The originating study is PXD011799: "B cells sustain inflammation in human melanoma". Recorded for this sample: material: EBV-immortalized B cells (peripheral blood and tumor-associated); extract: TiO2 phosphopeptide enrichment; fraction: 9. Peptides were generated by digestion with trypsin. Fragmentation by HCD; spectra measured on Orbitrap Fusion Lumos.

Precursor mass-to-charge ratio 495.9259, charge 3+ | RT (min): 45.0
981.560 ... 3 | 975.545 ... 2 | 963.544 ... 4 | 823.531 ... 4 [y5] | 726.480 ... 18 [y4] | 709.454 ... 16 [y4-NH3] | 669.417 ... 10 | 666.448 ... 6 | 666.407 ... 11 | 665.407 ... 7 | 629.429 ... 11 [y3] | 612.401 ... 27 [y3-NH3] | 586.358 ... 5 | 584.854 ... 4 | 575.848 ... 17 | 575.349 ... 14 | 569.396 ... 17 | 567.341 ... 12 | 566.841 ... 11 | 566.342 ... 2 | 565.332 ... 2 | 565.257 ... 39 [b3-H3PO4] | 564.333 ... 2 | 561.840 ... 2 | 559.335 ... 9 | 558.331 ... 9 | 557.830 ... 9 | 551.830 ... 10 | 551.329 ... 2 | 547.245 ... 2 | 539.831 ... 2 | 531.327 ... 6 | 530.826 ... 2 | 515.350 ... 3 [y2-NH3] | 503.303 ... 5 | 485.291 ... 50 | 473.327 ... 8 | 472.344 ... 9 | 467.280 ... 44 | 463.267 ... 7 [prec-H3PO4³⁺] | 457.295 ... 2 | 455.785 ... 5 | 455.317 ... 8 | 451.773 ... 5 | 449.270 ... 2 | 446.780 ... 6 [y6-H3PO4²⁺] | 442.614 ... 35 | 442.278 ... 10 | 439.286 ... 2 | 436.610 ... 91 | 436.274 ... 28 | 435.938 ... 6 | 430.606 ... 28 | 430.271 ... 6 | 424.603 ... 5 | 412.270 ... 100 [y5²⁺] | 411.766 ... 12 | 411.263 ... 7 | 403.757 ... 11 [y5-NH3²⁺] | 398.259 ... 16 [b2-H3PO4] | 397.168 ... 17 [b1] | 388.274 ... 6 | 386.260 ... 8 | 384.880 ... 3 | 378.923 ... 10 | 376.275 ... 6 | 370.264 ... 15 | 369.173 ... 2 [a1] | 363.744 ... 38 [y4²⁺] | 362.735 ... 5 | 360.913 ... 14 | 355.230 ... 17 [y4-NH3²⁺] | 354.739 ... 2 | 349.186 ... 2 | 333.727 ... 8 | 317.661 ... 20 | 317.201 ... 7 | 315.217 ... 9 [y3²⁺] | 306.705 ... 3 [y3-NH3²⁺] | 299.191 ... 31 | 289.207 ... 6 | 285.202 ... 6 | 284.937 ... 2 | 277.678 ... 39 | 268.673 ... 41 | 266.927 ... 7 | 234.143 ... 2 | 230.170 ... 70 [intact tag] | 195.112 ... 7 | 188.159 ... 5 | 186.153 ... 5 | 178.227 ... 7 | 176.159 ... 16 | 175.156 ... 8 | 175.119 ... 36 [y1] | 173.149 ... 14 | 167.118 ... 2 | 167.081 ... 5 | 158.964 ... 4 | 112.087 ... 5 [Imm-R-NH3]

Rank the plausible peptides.
[+229.1629]-S[+79.9663]VS[+79.9663]PPPK[+229.1629]R (near certain)